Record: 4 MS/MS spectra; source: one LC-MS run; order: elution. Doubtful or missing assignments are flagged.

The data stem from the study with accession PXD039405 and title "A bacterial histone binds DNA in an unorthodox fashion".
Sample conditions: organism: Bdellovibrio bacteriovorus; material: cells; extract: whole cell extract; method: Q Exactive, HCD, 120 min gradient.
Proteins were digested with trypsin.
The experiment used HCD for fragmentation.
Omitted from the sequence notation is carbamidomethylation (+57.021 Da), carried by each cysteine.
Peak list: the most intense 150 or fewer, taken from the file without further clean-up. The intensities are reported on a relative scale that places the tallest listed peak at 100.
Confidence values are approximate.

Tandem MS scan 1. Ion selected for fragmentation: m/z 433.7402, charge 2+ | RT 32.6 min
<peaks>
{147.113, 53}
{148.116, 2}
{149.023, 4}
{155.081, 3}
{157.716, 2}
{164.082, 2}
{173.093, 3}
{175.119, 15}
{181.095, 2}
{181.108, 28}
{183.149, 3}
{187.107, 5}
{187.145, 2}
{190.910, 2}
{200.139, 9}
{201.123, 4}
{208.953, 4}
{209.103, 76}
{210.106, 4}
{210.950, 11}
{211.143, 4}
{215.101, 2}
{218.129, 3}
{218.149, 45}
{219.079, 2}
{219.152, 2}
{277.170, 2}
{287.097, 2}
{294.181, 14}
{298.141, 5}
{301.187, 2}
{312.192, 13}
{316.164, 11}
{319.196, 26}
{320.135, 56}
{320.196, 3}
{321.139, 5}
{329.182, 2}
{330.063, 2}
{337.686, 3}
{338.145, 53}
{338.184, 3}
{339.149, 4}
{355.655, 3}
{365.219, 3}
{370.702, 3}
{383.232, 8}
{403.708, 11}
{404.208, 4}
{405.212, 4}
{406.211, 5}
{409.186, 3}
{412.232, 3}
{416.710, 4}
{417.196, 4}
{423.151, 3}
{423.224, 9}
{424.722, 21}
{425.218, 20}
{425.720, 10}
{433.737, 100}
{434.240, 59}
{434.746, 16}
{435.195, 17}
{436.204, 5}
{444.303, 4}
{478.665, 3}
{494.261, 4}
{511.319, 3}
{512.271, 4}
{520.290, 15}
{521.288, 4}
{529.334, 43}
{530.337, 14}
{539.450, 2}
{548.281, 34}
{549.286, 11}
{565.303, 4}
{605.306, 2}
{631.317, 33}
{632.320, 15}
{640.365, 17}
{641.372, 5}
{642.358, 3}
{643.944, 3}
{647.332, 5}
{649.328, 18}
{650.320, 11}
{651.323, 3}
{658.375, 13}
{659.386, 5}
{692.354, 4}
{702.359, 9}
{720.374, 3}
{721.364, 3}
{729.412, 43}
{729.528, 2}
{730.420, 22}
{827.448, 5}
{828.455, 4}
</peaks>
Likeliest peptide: HAEPLTAK, secure
Peak labels:
m/z 147.113: y1
m/z 218.149: y2
m/z 319.196: y3
m/z 529.334: y5
m/z 658.375: y6
m/z 729.412: y7
m/z 209.103: b2
m/z 338.145: b3
m/z 548.281: b5
m/z 649.328: b6
m/z 200.139: y2-18
m/z 201.123: y2-17
m/z 301.187: y3-18
m/z 511.319: y5-18
m/z 640.365: y6-18
m/z 320.135: b3-18
m/z 631.317: b6-18
m/z 316.164: b6-18^2
m/z 702.359: b7-18
m/z 181.108: a2
m/z 520.290: a5
m/z 433.737: precursor^2
m/z 155.081: int. TA-18
m/z 173.093: int. TA
m/z 183.149: int. PL-28
m/z 211.143: int. PL
m/z 294.181: int. PLT-18
m/z 298.141: int. AEP
m/z 312.192: int. PLT
m/z 148.116: y1 iso1
m/z 210.106: b2 iso1
m/z 219.152: y2 iso1
m/z 320.196: y3 iso1
m/z 321.139: b3-18 iso1
m/z 339.149: b3 iso1
m/z 434.240: precursor^2 iso1
m/z 530.337: y5 iso1
m/z 549.286: b5 iso1
m/z 632.320: b6-18 iso1
m/z 641.372: y6-18 iso1
m/z 730.420: y7 iso1

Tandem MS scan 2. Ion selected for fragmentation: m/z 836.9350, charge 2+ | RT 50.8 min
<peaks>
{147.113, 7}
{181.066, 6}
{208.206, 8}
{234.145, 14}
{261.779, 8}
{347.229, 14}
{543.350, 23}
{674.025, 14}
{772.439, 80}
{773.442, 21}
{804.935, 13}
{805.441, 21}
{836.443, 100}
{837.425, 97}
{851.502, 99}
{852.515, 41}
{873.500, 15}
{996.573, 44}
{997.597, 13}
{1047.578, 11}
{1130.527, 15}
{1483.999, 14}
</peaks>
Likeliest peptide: M[Oxidation]GTNEKPEVQPVISK, probable
Peak labels:
m/z 147.113: y1
m/z 234.145: y2
m/z 347.229: y3
m/z 543.350: y5
m/z 996.573: y9
m/z 804.935: precursor-64^2
m/z 805.441: precursor-64^2 iso1

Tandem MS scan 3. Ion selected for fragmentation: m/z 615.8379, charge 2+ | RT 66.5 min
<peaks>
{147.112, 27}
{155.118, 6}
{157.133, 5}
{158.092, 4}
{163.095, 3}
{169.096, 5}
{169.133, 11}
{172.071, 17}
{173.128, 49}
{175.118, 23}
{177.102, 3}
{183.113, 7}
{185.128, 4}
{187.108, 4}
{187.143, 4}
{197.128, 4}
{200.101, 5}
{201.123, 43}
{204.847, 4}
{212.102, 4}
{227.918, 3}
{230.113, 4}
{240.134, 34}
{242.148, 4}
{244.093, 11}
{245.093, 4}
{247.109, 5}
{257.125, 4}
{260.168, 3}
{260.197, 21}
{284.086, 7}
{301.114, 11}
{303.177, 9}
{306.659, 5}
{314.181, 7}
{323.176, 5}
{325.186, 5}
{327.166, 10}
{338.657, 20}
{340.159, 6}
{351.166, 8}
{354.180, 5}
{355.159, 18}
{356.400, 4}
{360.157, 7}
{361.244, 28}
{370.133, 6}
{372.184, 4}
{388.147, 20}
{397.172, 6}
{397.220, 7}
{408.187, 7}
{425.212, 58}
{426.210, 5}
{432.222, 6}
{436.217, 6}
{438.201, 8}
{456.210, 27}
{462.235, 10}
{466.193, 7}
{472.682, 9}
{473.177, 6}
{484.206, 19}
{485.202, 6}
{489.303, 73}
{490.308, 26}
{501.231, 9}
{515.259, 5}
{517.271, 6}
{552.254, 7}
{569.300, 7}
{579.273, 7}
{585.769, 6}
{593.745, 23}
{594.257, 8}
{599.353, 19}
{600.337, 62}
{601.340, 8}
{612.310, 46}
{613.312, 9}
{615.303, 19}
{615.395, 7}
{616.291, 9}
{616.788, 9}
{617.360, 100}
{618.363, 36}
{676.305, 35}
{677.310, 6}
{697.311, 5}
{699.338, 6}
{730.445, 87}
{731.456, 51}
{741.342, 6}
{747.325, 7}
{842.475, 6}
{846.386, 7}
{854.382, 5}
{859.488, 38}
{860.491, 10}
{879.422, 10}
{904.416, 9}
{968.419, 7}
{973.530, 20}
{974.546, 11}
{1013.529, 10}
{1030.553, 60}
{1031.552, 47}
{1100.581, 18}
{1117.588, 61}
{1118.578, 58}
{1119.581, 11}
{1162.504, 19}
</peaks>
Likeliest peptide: LSGNEIQGATLK, secure
Peak labels:
m/z 147.112: y1
m/z 260.197: y2
m/z 361.244: y3
m/z 489.303: y5
m/z 730.445: y7
m/z 859.488: y8
m/z 973.530: y9
m/z 1030.553: y10
m/z 1117.588: y11
m/z 201.123: b2
m/z 372.184: b4
m/z 501.231: b5
m/z 599.353: y6-18
m/z 600.337: y6-17
m/z 1013.529: y10-17
m/z 183.113: b2-18
m/z 240.134: b3-18
m/z 354.180: b4-18
m/z 355.159: b4-17
m/z 484.206: b5-17
m/z 173.128: a2
m/z 172.071: int. GN
m/z 212.102: int. GAT-18
m/z 230.113: int. GAT
m/z 242.148: int. IQ
m/z 244.093: int. NE
m/z 257.125: int. QGA
m/z 301.114: int. GNE
m/z 388.147: int. SGNE
m/z 245.093: int. NE iso1
m/z 490.308: y5 iso1
m/z 601.340: y6-17 iso1
m/z 860.491: y8 iso1
m/z 1031.552: y10 iso1

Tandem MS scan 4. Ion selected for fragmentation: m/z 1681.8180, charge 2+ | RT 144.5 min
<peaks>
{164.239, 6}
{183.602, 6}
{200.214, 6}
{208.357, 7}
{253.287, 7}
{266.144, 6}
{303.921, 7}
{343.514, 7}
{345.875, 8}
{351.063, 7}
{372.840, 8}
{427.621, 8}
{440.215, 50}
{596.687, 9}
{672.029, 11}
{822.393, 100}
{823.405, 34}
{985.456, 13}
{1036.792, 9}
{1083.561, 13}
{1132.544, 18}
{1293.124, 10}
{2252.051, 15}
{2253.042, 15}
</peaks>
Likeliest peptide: GFVPAGVDPASIPDEQVFQYIFYPGFSTADK, uncertain
Peak labels:
m/z 822.393: y8
m/z 985.456: y9
m/z 1132.544: y10
m/z 2252.051: y19
m/z 440.215: int. PAGVD
m/z 2253.042: y19 iso1